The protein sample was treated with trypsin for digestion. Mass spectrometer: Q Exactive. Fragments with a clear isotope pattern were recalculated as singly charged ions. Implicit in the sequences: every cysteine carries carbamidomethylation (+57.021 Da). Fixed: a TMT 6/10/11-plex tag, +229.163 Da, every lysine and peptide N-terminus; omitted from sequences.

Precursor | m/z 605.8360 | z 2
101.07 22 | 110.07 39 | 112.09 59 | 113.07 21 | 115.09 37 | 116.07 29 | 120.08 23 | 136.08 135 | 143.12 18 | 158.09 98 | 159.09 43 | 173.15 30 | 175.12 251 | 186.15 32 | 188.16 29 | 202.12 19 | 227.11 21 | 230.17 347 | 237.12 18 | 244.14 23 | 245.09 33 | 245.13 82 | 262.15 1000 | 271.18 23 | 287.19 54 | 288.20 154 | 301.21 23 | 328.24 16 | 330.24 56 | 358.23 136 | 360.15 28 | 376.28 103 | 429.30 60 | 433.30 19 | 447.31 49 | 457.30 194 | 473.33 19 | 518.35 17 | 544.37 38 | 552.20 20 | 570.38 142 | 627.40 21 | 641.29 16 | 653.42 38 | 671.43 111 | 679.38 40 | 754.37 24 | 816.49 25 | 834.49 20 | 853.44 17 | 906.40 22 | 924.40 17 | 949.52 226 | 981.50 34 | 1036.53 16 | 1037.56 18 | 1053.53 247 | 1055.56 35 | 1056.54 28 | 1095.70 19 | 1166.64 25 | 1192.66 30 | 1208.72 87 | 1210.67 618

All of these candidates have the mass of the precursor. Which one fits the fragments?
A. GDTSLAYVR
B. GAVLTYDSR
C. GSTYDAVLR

(B)

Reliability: 99%
Peak annotations:
| m/z | ion |
|---|---|
| 175.12 | y1 |
| 262.15 | y2 |
| 641.29 | y5 |
| 754.37 | y6 |
| 853.44 | y7 |
| 287.19 | b1 |
| 358.23 | b2 |
| 457.30 | b3 |
| 570.38 | b4 |
| 671.43 | b5 |
| 834.49 | b6 |
| 949.52 | b7 |
| 158.09 | y1-NH3 |
| 244.14 | y2-H2O |
| 245.13 | y2-NH3 |
| 360.15 | y3-NH3 |
| 653.42 | b5-H2O |
| 816.49 | b6-H2O |
| 330.24 | a2 |
| 429.30 | a3 |
| 1210.67 | precursor |
| 112.09 | immonium R-NH3 |
| 136.08 | immonium Y |
| 230.17 | whole tag |